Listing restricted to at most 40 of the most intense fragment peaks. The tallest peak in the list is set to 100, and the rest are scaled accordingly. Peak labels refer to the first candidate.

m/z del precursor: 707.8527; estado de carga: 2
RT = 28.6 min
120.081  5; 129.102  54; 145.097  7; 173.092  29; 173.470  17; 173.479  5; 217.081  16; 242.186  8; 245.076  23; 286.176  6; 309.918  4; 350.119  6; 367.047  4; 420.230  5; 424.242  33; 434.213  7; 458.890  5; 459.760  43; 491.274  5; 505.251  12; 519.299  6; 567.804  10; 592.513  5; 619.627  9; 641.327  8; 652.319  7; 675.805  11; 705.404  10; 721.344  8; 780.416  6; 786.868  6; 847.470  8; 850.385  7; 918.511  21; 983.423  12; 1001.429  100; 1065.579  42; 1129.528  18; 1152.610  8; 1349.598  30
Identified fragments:
ion	m/z
y3	350.119
y10	1001.429
y11	1129.528
b2	173.092
b3	286.176
b7	705.404
b9	847.470
b9++	424.242
b10	918.511
b10++	459.760
b11	1065.579
b12	1152.610
b13++	641.327
y2-H2O	245.076
y10-H2O	983.423
b12-H2O++	567.804
a2	145.097
int SE	217.081
int LK	242.186
int PGHAA	434.213
int PGHAAA	505.251
immonium F	120.081
Candidate: TALKPGHAAAFSED 0.99
Molecular formula: C62H95N17O21
Calculated mass: 1413.6888 Da
Matched intensity: 69%
Backbone bonds with an ion: 9 of 13
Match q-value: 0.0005
Source protein: Glycosyltransferase 8 domain-containing protein 1 (GLT8D1, Q68CQ7)
Protein positions: 186-199
Species: Homo sapiens
Precursor neutral mass: 1413.691 Da
Residues the ladder does not order: T1-A2, P5-H7

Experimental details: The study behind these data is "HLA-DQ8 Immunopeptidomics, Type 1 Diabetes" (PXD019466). The sample material stems from Homo sapiens. Peptides presented by HLA-DQ8 were immunopurified from one EBV-transformed B lymphoblastoid cell line to identify linear, spliced and modified peptides. The design is a single sample split into HPLC fractions, with no comparison between conditions. Recorded for this sample: material: B lymphoblastoid cells (EBV-transformed), HLA-DQ8 immunopurified peptides; extract: anti-HLA-DQ immunoaffinity, acid elution. No protease digestion was performed before the peptides were measured. The instrument used was Orbitrap Fusion.